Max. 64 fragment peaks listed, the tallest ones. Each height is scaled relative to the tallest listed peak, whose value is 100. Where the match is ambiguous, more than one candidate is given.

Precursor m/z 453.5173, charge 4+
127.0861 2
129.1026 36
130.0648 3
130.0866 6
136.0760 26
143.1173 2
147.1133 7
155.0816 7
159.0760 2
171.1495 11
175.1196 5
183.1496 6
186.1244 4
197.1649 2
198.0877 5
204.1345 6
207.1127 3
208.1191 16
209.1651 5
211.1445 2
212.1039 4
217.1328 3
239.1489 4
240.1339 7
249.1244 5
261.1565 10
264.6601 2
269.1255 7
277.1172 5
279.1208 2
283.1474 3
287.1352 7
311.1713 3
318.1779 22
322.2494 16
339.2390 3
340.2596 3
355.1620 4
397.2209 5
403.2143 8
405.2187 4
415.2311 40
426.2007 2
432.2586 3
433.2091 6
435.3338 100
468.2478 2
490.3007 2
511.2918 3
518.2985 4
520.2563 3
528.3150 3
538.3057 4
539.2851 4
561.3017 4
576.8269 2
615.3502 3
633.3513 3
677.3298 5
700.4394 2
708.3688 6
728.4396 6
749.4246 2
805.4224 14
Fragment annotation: 147.1133 -> y(1) | 204.1345 -> y(2) | 261.1565 -> y(3) | 318.1779 -> y(4) | 415.2311 -> y(5) | 208.1191 -> y(5)++ | 528.3150 -> y(6) | 264.6601 -> y(6)++ | 129.1026 -> y(1)-H2O | 130.0866 -> y(1)-NH3 | 186.1244 -> y(2)-H2O | 511.2918 -> y(6)-NH3 | 239.1489 -> b(2)-H2O | 240.1339 -> b(2)-NH3 | 355.1620 -> b(3)-NH3 | 468.2478 -> b(4)-NH3 | 539.2851 -> b(5)-NH3 | 749.4246 -> b(7)-NH3 | 576.8269 -> b(10)-H2O++ | 212.1039 -> int PGG | 269.1255 -> int PGGG | 339.2390 -> int PLK | 518.2985 -> int LKEF | 615.3502 -> int PLKEF | 728.4396 -> int PLKEFI
Top candidate: QKDLAPLKEFILPGGGK
Confidence: 90%
Lower-ranked matches: none
Modifications: none; Molecular formula: C84H139N21O23; Precursor error: +2.7 ppm; Explained intensity: 41%; Protein match: Corrinoid adenosyltransferase (yvqK, A0A0K2GBC6); Location: 112-128; Neutral mass: 1810.040 Da; Order not fixed by the main ion series: Q1-I11

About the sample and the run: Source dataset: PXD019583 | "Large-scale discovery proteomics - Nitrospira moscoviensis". Organism of origin: Nitrospira moscoviensis. Experimental condition: strain: M-1; genome: NZ_CP011801.1; material: cells; medium: NOB mineral salts medium with nitrite; setting: membrane bioreactor, steady state; extract: membrane protein fraction (DDM solubilised). Enzymatic digestion was performed using trypsin. The mass spectrometer was Q Exactive.